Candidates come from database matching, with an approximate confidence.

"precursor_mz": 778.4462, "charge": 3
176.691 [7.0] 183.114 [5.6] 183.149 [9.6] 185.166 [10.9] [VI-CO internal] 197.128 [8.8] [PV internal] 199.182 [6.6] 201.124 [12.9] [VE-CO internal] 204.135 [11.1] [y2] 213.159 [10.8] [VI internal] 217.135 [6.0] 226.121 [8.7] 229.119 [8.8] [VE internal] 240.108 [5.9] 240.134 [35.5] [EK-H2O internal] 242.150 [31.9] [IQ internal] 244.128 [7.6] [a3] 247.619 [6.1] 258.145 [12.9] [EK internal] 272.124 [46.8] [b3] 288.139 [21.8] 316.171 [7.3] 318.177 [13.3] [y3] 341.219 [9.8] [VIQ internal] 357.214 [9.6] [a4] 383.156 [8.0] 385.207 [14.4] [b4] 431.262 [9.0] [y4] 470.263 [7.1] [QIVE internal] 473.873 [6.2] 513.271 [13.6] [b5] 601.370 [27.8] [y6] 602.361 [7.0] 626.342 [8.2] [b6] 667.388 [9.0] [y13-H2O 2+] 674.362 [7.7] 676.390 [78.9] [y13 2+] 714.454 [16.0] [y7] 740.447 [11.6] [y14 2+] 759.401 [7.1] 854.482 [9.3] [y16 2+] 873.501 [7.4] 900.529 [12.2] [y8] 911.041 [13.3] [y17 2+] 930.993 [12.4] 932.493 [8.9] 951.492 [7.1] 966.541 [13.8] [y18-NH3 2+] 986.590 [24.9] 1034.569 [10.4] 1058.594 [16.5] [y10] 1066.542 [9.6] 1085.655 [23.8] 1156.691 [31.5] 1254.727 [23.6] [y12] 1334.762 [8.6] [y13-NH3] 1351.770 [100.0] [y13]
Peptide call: GDVIQIVEKPPVGTWLGLLNGK (firm)
Mods: none | Molecular formula: C108H177N27O30 | Calculated monoisotopic mass: 2332.3155 Da | Error: +0.6 ppm | Intensity explained: 71% | Cleavages seen: 14 of 21 | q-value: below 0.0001 | Neutral mass: 2332.317 Da

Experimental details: Taxonomy: Mus musculus. Enzymatic digestion was performed using trypsin. Instrument used: Orbitrap Exploris 480. Fragmentation used: HCD.